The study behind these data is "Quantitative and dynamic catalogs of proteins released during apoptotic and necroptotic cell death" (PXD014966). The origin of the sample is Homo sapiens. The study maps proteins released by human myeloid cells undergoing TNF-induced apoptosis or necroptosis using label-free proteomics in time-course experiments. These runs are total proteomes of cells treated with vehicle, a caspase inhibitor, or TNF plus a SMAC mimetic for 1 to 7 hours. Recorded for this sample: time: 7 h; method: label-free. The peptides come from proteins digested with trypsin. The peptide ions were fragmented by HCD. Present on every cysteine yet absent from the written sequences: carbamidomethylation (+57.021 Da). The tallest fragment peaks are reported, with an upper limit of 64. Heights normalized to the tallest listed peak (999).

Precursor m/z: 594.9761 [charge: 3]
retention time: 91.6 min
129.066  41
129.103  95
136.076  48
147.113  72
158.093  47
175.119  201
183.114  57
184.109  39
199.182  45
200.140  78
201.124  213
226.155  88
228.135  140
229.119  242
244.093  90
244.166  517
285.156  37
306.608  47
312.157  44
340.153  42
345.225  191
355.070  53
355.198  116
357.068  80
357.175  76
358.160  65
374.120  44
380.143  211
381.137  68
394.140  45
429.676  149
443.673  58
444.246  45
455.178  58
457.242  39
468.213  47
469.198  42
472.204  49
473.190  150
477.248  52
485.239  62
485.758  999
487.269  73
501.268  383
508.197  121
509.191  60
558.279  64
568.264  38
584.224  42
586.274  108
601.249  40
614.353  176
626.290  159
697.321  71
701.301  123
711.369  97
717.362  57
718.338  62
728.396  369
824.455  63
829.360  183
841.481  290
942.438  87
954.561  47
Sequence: VEEDLDQILNLGAEPK
Confidence in the match: very high, 99%
Modifications: none
Theoretical neutral mass: 1781.9047 Da
Backbone bonds with an ion: 13 of 15
Protein: HCLS1-binding protein 3 (HS1BP3, Q53T59)
Position in protein: 308-323
Organism: Homo sapiens
Precursor neutral mass: 1781.906 Da
Peak labels: 147.11 (y1); 244.17 (y2); 444.25 (y4); 501.27 (y5); 614.35 (y6); 728.40 (y7); 841.48 (y8); 954.56 (y9); 229.12 (b2); 358.16 (b3); 473.19 (b4); 586.27 (b5); 701.30 (b6); 829.36 (b7); 942.44 (b8); 129.10 (y1-H2O); 226.16 (y2-H2O); 355.20 (y3-H2O); 711.37 (y7-NH3); 824.46 (y8-NH3); 340.15 (b3-H2O); 455.18 (b4-H2O); 568.26 (b5-H2O); 201.12 (a2); 558.28 (a5); 129.07 (internal GA); 200.14 (internal LN-CO); 228.14 (internal LN); 244.09 (internal DQ); 285.16 (internal NLG); 357.18 (internal LDQ); 374.12 (internal EED); 472.20 (internal DLDQ)